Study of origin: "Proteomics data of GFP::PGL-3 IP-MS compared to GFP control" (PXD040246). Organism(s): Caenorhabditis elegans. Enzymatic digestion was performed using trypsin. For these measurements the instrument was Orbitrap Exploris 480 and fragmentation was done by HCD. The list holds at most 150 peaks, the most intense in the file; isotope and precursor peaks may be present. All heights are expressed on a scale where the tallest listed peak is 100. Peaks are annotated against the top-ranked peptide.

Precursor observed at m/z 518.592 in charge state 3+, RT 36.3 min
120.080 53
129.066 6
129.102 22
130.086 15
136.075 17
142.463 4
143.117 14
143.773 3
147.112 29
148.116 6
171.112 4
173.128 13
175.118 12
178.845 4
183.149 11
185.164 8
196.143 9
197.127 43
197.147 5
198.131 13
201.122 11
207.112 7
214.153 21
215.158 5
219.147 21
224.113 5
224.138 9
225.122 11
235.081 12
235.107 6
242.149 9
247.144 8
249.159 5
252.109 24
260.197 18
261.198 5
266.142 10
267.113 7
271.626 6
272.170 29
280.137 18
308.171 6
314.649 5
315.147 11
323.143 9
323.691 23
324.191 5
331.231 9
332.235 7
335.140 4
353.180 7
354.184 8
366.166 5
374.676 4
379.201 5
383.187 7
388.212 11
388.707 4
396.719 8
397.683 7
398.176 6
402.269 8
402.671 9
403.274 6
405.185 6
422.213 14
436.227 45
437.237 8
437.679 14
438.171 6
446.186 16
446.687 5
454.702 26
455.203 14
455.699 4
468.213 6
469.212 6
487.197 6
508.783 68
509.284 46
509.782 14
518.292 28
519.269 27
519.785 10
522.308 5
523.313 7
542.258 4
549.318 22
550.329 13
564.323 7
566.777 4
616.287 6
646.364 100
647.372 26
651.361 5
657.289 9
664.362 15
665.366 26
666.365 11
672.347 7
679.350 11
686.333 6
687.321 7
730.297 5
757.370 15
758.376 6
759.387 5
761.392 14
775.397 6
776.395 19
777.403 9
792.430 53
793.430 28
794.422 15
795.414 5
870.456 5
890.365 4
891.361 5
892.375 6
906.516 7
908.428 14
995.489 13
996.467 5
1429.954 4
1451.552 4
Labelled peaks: 120.080 Imm-F, 175.118 y1, 224.113 a2, 235.081 b2-NH3, 252.109 b2, 271.626 b5-NH3++, 280.137 b5++, 308.171 internal-HAV, 314.649 b6-H2O++, 315.147 b6-NH3++, 323.143 b3, 323.691 y6++, 324.191 y6++ M+1, 379.201 y3, 405.185 b4-NH3, 422.213 b4, 436.227 y4, 446.186 b8-NH3++, 446.687 b8-NH3++ M+1, 454.702 b8++, 455.203 b8++ M+1, 549.318 y5, 566.777 y10++, 646.364 y6, 647.372 y6 M+1, 761.392 y7, 891.361 b8-NH3, 995.489 y9
Suggested sequence: NHAVHSFDPLGFGR
Match confidence: confident
Formula: C70H100N22O19; Bonds covered: 10 of 13; From protein: Abhydrolase domain-containing protein lid-1 (lid-1, O02218); Residues: 97-110